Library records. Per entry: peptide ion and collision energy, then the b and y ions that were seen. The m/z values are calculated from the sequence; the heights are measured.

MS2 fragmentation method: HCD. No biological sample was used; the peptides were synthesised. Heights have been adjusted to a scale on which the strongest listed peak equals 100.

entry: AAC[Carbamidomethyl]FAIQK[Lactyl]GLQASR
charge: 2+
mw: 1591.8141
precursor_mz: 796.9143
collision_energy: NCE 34
mass_to_charge: [143.081, 175.119, 262.151, 333.188, 461.247, 480.267, 574.331, 631.352, 831.468, 959.527, 1072.611, 1143.648, 1290.716]
y: [12.43, 38.62, 11.54, 19.37, 20.45, 3.37, 9.55, 67.97, 59.91, 100.00, 86.43, 71.09, 42.80]
ann: ["b2", "y1", "y2", "y3", "y4", "y8++", "y5", "y6", "y7", "y8", "y9", "y10", "y11"]

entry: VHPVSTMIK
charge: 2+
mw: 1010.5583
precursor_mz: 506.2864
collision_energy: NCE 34
mass_to_charge: [147.113, 237.135, 260.197, 334.187, 388.223, 391.237, 433.256, 456.752, 492.285, 579.317, 621.336, 678.385, 752.376, 775.438]
y: [8.80, 91.99, 4.90, 1.12, 4.85, 6.29, 1.07, 7.70, 5.62, 16.22, 1.35, 5.11, 2.04, 100.00]
ann: ["y1", "b2", "y2", "b3", "y7++", "y3", "b4", "y8++", "y4", "y5", "b6", "y6", "b7", "y7"]

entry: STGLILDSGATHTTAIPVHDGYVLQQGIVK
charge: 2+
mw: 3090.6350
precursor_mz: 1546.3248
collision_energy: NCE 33
mass_to_charge: [147.113, 246.108, 246.181, 359.193, 416.287, 472.277, 544.345, 672.404, 700.388, 785.488, 884.556, 1016.526, 1047.620, 1104.641, 1153.119, 1153.585, 1154.084, 1196.635, 1210.626, 1219.668, 1254.632, 1338.685, 1355.680, 1356.727, 1367.196, 1426.717, 1473.272, 1539.801, 1552.848, 1665.932, 1736.969]
y: [9.14, 9.40, 5.79, 32.10, 21.34, 18.54, 19.02, 23.14, 10.88, 30.00, 10.99, 7.82, 8.81, 55.03, 7.59, 18.74, 10.68, 17.70, 7.50, 16.60, 17.35, 9.49, 14.23, 23.50, 17.77, 33.96, 7.40, 64.60, 100.00, 11.78, 9.73]
ann: ["y1", "b3", "y2", "b4", "y4", "b5", "y5", "y6", "b7", "y7", "y8", "b11", "y9", "y10", "y22++", "b12", "b23++", "y23++", "b24++", "y11", "b13", "b26++", "b14", "y12", "b27++", "b15", "b29++", "b16", "y14", "y15", "y16"]

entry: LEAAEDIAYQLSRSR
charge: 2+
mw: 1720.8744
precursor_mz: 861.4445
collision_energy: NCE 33
mass_to_charge: [175.119, 243.134, 262.151, 314.171, 385.208, 514.251, 629.278, 740.381, 742.362, 813.399, 976.462, 1104.521, 1460.738, 1479.755]
y: [27.12, 8.00, 32.23, 13.35, 4.99, 4.10, 19.14, 3.36, 2.72, 2.46, 1.01, 2.32, 6.35, 100.00]
ann: ["y1", "b2", "y2", "b3", "b4", "b5", "b6", "y13++", "b7", "b8", "b9", "b10", "b13", "y13"]

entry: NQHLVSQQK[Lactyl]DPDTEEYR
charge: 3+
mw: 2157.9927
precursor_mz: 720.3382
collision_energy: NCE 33
mass_to_charge: [175.119, 243.109, 338.182, 380.168, 455.201, 467.225, 468.238, 493.252, 568.296, 592.320, 596.267, 679.352, 697.315, 807.411, 812.342, 909.395, 911.416, 935.469, 1024.422, 1135.585, 1224.538, 1250.612, 1352.596]
y: [10.66, 2.75, 12.67, 17.31, 17.66, 8.36, 1.27, 24.18, 2.64, 26.64, 5.59, 5.73, 26.44, 6.35, 15.44, 100.00, 8.49, 12.98, 27.83, 1.43, 8.28, 5.14, 1.61]
ann: ["y1", "b2", "y2", "b3", "y7++", "y3", "b8++", "b4", "b9++", "b5", "y4", "b6", "y5", "b7", "y6", "y7", "b15++", "b8", "y8", "b9", "y9", "b10", "y10"]

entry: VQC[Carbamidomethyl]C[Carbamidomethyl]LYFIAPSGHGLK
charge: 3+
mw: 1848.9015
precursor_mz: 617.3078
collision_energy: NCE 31
mass_to_charge: [147.113, 227.642, 228.134, 260.197, 299.669, 317.218, 348.195, 383.714, 388.165, 440.256, 454.277, 511.299, 513.790, 548.196, 595.322, 598.331, 661.280, 695.383, 766.421, 811.895, 824.343, 852.405, 879.505, 971.411, 1026.573, 1084.495, 1189.636, 1302.720, 1339.617]
y: [14.03, 0.49, 14.11, 1.13, 0.68, 7.07, 40.87, 10.07, 3.52, 0.49, 2.88, 7.75, 0.50, 3.51, 0.29, 16.06, 16.59, 100.00, 45.75, 0.15, 17.27, 0.60, 21.83, 14.21, 12.54, 0.37, 4.03, 1.66, 0.10]
ann: ["y1", "y4++", "b2", "y2", "y6++", "y3", "y7++", "y8++", "b3", "y9++", "y4", "y5", "y10++", "b4", "y11++", "y6", "b5", "y7", "y8", "y14++", "b6", "b15++", "y9", "b7", "y10", "b8", "y11", "y12", "b11"]

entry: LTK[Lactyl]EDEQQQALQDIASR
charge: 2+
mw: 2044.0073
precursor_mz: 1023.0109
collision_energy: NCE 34
mass_to_charge: [175.119, 262.151, 333.188, 446.272, 561.299, 689.358, 788.367, 802.442, 873.479, 1001.537, 1129.596, 1257.655, 1386.697, 1484.723, 1501.724, 1630.767]
y: [98.93, 39.43, 57.32, 89.01, 42.24, 77.49, 18.95, 79.20, 100.00, 95.70, 94.48, 67.43, 48.95, 28.08, 84.96, 45.63]
ann: ["y1", "y2", "y3", "y4", "y5", "y6", "b6", "y7", "y8", "y9", "y10", "y11", "y12", "b12", "y13", "y14"]

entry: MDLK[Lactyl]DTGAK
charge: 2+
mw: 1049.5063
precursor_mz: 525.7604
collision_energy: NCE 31
mass_to_charge: [147.113, 218.150, 247.075, 275.171, 346.185, 360.159, 376.219, 402.727, 491.246, 560.275, 691.362, 804.446, 833.371, 919.473]
y: [95.51, 24.46, 70.85, 42.68, 11.96, 13.89, 53.52, 10.57, 100.00, 7.32, 34.50, 58.89, 1.17, 39.48]
ann: ["y1", "y2", "b2", "y3", "y6++", "b3", "y4", "y7++", "y5", "b4", "y6", "y7", "b7", "y8"]

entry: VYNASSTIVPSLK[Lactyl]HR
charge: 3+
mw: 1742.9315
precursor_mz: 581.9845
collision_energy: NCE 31
mass_to_charge: [175.119, 263.139, 312.178, 377.182, 405.235, 448.219, 454.769, 511.311, 512.294, 561.835, 605.351, 625.378, 648.867, 684.386, 712.410, 723.331, 785.417, 809.463, 908.531, 1021.615, 1122.663, 1209.695, 1232.652, 1296.727, 1367.764]
y: [19.54, 17.21, 2.39, 6.40, 19.91, 0.88, 3.60, 3.14, 6.74, 1.93, 0.44, 2.01, 1.31, 1.97, 2.56, 3.36, 0.84, 100.00, 31.52, 9.01, 6.00, 3.75, 0.38, 0.99, 1.08]
ann: ["y1", "b2", "y2", "b3", "y6++", "b4", "y7++", "y8++", "y3", "y9++", "y10++", "y4", "y11++", "y12++", "y5", "b7", "b14++", "y6", "y7", "y8", "y9", "y10", "b12", "y11", "y12"]

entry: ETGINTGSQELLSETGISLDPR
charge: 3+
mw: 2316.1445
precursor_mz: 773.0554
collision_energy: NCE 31
mass_to_charge: [175.119, 231.098, 272.172, 288.119, 401.203, 500.283, 587.315, 594.317, 616.294, 673.315, 700.399, 715.380, 757.420, 760.347, 851.436, 858.468, 888.406, 987.511, 1015.524, 1017.448, 1074.543, 1187.627, 1300.711, 1429.753, 1560.739, 1617.760, 1644.844]
y: [18.74, 2.22, 100.00, 4.10, 4.43, 5.57, 14.55, 0.28, 7.20, 3.45, 4.99, 0.37, 14.55, 2.40, 6.72, 6.79, 2.51, 3.07, 0.44, 9.86, 7.09, 3.65, 0.39, 0.45, 0.26, 0.68, 0.22]
ann: ["y1", "b2", "y2", "b3", "b4", "y4", "y5", "y11++", "b6", "b7", "y6", "y13++", "y7", "b8", "y16++", "y8", "b9", "y9", "y19++", "b10", "y10", "y11", "y12", "y13", "b15", "b16", "y15"]

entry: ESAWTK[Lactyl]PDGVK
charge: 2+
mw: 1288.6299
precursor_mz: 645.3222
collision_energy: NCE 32
mass_to_charge: [147.113, 217.082, 246.181, 288.119, 303.203, 388.185, 408.727, 418.230, 436.711, 474.198, 494.225, 501.766, 515.282, 537.285, 572.269, 575.246, 580.801, 715.398, 816.446, 1002.525, 1044.463, 1073.563, 1160.595]
y: [16.17, 12.56, 3.09, 15.86, 23.36, 0.65, 5.35, 5.61, 0.36, 3.35, 0.36, 10.29, 100.00, 0.90, 1.60, 1.56, 0.36, 30.93, 77.73, 28.64, 0.18, 12.32, 1.59]
ann: ["y1", "b2", "y2", "b3", "y3", "b6++", "y7++", "y4", "b7++", "b4", "b8++", "y8++", "y5", "y9++", "b10++", "b5", "y10++", "y6", "y7", "y8", "b9", "y9", "y10"]

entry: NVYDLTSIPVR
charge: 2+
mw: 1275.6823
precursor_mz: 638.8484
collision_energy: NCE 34
mass_to_charge: [175.119, 214.119, 274.187, 371.240, 377.182, 484.324, 492.209, 532.293, 571.356, 605.293, 672.404, 785.488, 900.515, 1063.578, 1162.647]
y: [14.26, 29.98, 0.49, 25.85, 6.36, 6.69, 5.20, 0.79, 19.87, 1.08, 38.70, 38.75, 45.31, 100.00, 0.57]
ann: ["y1", "b2", "y2", "y3", "b3", "y4", "b4", "y9++", "y5", "b5", "y6", "y7", "y8", "y9", "y10"]

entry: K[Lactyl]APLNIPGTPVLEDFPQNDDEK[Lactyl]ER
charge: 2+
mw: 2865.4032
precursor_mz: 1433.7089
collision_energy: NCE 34
mass_to_charge: [175.119, 272.160, 369.213, 633.320, 709.424, 748.347, 1079.500, 1202.528, 1349.597, 1464.624, 1902.872]
y: [22.16, 20.81, 29.39, 35.79, 55.57, 39.87, 18.42, 46.88, 100.00, 21.53, 27.71]
ann: ["y1", "b2", "b3", "y4", "b6", "y5", "y18++", "y9", "y10", "y11", "y15"]

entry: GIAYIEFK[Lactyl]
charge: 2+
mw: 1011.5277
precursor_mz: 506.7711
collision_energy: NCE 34
mass_to_charge: [171.113, 242.150, 405.213, 495.245, 608.329, 771.392, 842.429]
y: [73.78, 24.06, 47.34, 43.19, 52.64, 48.83, 100.00]
ann: ["b2", "b3", "b4", "y3", "y4", "y5", "y6"]